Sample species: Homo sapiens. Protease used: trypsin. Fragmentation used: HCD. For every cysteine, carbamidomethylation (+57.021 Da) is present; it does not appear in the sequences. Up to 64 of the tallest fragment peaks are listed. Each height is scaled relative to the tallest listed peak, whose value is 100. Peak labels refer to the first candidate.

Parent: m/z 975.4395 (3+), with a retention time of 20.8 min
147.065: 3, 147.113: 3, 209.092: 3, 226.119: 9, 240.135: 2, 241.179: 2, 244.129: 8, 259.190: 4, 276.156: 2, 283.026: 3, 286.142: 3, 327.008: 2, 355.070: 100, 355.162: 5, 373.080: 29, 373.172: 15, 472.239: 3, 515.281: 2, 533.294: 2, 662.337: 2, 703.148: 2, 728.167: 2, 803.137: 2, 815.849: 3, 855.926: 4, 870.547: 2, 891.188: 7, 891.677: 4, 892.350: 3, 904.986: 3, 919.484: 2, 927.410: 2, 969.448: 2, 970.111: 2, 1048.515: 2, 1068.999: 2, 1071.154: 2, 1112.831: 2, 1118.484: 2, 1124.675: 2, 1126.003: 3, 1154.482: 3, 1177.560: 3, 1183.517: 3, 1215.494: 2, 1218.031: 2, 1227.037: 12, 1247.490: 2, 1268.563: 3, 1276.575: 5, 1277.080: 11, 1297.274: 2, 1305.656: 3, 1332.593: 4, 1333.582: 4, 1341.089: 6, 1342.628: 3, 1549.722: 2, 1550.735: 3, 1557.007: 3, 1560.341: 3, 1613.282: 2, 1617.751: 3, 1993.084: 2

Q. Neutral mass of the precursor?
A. Subtract 1.00728 from the m/z and multiply the result by 3: 2923.297 Da.

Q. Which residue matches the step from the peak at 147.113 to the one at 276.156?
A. The gap is 129.043, which matches glutamate (E), residue mass 129.043.

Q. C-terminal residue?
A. Lysine, symbol K.

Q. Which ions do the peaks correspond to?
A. 147.113 -> y1 | 226.119 -> b2-H2O | 244.129 -> b2 | 276.156 -> y2 | 355.162 -> b3-H2O | 373.172 -> b3 | 472.239 -> b4 | 515.281 -> y4-H2O | 533.294 -> y4 | 662.337 -> y5 | 919.484 -> y7 | 1048.515 -> y8 | 1126.003 -> y18 2+ | 1177.560 -> y9 | 1183.517 -> y19 2+ | 1218.031 -> y20-H2O 2+ | 1227.037 -> y20 2+ | 1247.490 -> b11 | 1276.575 -> y21 2+ | 1277.080 -> y21 2+ isotope | 1305.656 -> y10 | 1332.593 -> y22-NH3 2+ | 1341.089 -> y22 2+ | 1549.722 -> y12 | 1550.735 -> y12 isotope

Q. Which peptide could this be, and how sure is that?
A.
1) DKEVSDDEAEEKEDKEEEKEKEEK [99%]

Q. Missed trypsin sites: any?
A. 5 altogether: after K2, K12, K15, K19 and K21.

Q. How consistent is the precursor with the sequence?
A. Calculation gives m/z 975.4387, hence an error of +0.8 ppm.

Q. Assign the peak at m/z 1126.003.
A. m/z 1126.003 is labelled y18 2+, which refers to the last 18 residues (DEAEEKEDKEEEKEKEEK), charge 2+.

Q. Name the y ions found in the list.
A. y1, y2, y4, y5, y7, y8, y9, y10, y12, y18, y19, y20, y21 and y22.